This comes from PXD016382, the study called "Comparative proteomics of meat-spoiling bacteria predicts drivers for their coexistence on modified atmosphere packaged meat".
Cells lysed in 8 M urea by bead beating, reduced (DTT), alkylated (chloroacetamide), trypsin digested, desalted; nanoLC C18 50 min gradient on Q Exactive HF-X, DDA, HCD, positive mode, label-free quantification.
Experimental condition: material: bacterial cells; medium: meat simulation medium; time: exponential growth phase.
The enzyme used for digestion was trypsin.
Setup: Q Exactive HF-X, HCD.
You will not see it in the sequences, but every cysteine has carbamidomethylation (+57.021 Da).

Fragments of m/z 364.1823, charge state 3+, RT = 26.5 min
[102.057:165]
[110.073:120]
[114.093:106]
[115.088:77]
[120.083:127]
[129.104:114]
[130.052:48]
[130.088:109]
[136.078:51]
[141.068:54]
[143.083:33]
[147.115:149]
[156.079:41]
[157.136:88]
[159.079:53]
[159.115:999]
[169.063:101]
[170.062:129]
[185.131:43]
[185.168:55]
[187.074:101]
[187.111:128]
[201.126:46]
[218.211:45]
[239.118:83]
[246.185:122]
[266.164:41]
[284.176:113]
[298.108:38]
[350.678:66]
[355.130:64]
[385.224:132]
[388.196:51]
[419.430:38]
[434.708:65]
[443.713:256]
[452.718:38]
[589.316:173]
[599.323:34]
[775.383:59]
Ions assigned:
102.057 → imm(E)
110.073 → imm(H)
120.083 → imm(F)
129.104 → y1-H2O
130.088 → y1-NH3
147.115 → y1
159.079 → internal-EG-CO
159.115 → a2
169.063 → internal-EG-H2O
187.074 → internal-EG
187.111 → b2
239.118 → internal-TH
266.164 → y2-H2O
284.176 → y2
350.678 → y6-H2O 2+
385.224 → y3
388.196 → y7 2+
443.713 → y8-H2O 2+
452.718 → y8 2+
589.316 → y5
775.383 → y7
Top hit: SVEGEGFTHK
Posterior probability: 99%
Not ruled out: none close
Mods: none; Elemental formula: C47H71N13O17; Intensity explained: 73%; Cleavages seen: 6 of 9; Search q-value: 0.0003; Taxon: Brochothrix thermosphacta; Precursor neutral mass: 1089.525 Da; Residues whose order the peaks leave open: S1-V2, G4-E5, G6-F7